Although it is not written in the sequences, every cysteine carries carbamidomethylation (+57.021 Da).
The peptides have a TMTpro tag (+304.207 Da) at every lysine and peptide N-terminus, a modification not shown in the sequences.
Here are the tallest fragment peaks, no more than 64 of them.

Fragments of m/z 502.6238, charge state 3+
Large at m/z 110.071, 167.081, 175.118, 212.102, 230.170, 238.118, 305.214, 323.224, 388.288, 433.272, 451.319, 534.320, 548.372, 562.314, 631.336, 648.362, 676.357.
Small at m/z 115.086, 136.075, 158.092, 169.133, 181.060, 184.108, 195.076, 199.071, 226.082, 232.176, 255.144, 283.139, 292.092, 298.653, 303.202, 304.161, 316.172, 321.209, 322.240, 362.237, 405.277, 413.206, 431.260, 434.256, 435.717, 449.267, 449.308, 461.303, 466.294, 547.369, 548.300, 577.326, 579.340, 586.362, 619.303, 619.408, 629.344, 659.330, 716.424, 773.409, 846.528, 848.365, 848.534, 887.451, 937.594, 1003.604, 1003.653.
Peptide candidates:
1) QENPNAPK (confidence 99%)
Mods: only the fixed ones
Elemental formula: C53[13C]14H110N14[15N]4O20
Theoretical neutral mass: 1504.8495 Da
Matched intensity: 64%
Bonds covered: 7 of 7
From protein: tRNA-specific adenosine deaminase 2 (Adat2, Q6P6J0)
Location: 173-180
Interpreted peaks:
* 548.372 = y2
* 676.357 = b3
* 451.319 = y1
* 433.272 = b1
* 562.314 = b2
* 212.102 = int NP
* 305.214 = intact tag
* 648.362 = a3
* 534.320 = a2
* 619.408 = y3
* 659.330 = b3-NH3
* 283.139 = int PNA
* 184.108 = int NP-CO
* 405.277 = a1
* 887.451 = b5
* 773.409 = b4
* 716.424 = y4-NH3

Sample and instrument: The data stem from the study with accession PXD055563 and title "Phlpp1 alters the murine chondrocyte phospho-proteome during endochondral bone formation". Source organism: Mus musculus. Sample conditions: material: chondrocytes; extract: total protein (unenriched); fraction: 11. Cleavage enzyme: trypsin. Instrument: Orbitrap Fusion Lumos.